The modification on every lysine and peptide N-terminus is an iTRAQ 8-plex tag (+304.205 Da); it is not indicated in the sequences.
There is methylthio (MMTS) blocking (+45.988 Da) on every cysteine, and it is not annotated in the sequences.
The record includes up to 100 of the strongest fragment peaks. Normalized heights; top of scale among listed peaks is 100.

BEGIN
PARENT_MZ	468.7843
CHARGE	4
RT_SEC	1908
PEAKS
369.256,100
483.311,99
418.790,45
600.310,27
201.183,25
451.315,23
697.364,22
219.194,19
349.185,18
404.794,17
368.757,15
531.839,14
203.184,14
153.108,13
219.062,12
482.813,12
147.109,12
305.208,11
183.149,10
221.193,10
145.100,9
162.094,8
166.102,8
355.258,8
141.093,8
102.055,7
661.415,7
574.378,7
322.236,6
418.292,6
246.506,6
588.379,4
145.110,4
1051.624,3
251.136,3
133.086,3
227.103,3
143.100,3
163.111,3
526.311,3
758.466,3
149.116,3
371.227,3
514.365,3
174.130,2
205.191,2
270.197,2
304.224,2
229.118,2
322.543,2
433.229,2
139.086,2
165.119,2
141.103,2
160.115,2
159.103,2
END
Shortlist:
- KVEPLPCK, high, 99%
Modifications: only the fixed ones; Formula: C63[13C]21H146N19[15N]3O20S2; Calculated mass: 1871.1141 Da; Order taken from the database: none
Ions assigned: b1++ (369.256), b3++ (483.311), b2++ (418.790), y2+ (600.310), y1+ (451.315), y3+ (697.364), y3++ (349.185), b4++ (531.839), tag ion (305.208), imm(E) (102.055), b5++ (588.379), EP internal (227.103), VE internal (229.118)

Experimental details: organism=Trichinella pseudospiralis. The sample: material: excretory-secretory products of muscle larvae; time: muscle larva stage; isolates mixed: USA, Australia, Russia (2 channels each). Proteins were cut into peptides with trypsin. The data come from Q Exactive.